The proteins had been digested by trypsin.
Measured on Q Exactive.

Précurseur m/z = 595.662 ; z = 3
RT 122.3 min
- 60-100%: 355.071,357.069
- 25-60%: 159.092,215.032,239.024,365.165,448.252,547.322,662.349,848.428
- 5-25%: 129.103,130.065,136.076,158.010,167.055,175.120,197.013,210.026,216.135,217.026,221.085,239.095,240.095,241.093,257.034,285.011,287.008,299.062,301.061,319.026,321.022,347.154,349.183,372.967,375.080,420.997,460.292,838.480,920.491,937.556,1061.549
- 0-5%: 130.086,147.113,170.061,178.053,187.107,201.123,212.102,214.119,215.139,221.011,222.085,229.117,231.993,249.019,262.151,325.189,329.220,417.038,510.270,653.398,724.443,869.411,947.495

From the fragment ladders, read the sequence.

The precursor appears at m/z 595.662 with charge 3+; its neutral mass is 1783.964 Da.

Here is the y series, read from the C-terminus and starting from water plus a proton (19.018):
y1 175.120: +156.102 = R
y2 262.151: +87.031 = S
y3 349.183: +87.032 = S
y4 448.252: +99.069 = V
y5 547.322: +99.070 = V
y6 662.349: +115.027 = D
y7 848.428: +186.079 = W
y8 947.495: +99.067 = V
y9 1061.549: +114.054 = N
Remainder from the last y ion to MH+: 723.42 = a gap of unknown composition

b ions in order from the N-terminus, measured from a proton (1.007):
b2 216.135: +215.128 = a gap, perhaps K + S
b3 329.220: +113.085 = L/I
b 653.398: +324.178 = a gap of unknown composition
b 724.443: +71.045 = A
b 838.480: +114.037 = N
b 937.556: +99.076 = V

Reading, N- to C-terminus: [215.128]L[324.178]ANVWDVVSSR (unresolved stretches are given as masses). I and L are not distinguished.

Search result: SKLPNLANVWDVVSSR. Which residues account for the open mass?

Gap 215.128 -> SK (215.127)
Gap 324.178 -> PNL (324.180)
The whole peptide comes to 1783.958 Da, against 1783.964 measured.

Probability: 99%
Annotation:
- imm(W), 159.092
- y1, 175.120
- b2, 216.135
- y2, 262.151
- internal-LPN, 325.189
- b3, 329.220
- y3, 349.183
- y4, 448.252
- internal-PNLAN, 510.270
- y5, 547.322
- b6, 653.398
- y6, 662.349
- b7, 724.443
- b8, 838.480
- y7, 848.428
- b9, 937.556
- y8, 947.495
- y9, 1061.549